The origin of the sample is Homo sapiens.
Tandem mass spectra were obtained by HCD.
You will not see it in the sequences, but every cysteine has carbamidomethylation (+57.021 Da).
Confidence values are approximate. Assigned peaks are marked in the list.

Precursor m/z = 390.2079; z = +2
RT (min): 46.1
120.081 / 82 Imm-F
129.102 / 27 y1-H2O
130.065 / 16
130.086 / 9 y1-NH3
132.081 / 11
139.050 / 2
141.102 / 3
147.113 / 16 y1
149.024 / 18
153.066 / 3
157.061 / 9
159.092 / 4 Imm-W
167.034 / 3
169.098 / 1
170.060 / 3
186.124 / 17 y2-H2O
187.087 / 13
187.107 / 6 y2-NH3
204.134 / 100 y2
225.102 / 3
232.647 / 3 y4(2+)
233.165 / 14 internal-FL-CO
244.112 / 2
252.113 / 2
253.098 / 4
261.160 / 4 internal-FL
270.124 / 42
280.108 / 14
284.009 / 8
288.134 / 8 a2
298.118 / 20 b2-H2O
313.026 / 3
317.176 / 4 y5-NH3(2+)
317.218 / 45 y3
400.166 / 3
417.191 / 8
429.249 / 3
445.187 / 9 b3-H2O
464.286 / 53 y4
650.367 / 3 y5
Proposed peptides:
#1 EWFLGK (99%)
Modified residues: none
Error: -0.2 ppm
Bonds covered: 5 of 5